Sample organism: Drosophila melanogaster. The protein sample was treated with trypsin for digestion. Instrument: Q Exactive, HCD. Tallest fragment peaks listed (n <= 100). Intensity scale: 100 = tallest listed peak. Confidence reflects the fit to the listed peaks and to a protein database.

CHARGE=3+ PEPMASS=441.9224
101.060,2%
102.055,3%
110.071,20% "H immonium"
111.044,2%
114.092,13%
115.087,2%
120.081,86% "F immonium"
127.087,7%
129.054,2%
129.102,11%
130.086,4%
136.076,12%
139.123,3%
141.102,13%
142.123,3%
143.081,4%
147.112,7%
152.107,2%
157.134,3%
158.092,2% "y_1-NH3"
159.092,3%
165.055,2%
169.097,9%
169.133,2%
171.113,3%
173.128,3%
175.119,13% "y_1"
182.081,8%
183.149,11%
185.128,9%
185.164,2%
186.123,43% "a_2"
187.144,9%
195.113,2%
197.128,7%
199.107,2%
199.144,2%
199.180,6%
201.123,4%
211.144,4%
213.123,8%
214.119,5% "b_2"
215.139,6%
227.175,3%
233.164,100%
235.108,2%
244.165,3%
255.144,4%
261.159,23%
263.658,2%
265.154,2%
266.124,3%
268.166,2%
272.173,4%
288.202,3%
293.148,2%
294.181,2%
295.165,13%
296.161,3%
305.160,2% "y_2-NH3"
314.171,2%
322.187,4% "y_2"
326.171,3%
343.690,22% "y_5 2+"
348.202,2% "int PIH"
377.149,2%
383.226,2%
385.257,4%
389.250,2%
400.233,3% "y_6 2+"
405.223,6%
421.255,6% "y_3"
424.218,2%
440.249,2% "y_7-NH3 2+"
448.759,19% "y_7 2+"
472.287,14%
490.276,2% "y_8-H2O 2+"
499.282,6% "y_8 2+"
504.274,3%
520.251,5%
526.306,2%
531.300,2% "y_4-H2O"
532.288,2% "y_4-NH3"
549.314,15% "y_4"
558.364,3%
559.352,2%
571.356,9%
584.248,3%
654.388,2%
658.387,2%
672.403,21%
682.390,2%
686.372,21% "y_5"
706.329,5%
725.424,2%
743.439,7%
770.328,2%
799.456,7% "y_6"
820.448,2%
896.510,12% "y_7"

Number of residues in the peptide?
Peptide length = 11 residues.

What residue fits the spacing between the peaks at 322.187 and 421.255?
The two peaks differ by 99.068; this matches valine (V), residue mass 99.068.

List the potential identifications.
NVLTPIHQVFR
Conf.: very strong

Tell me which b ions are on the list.
b2.

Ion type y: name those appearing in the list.
y1, y2, y3, y4, y5, y6, y7 and y8.

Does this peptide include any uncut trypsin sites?
No missed sites.

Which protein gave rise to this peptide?
LD24119p (A9UNG3), residues 513 to 523 (not unique: other genes encoding it, 2).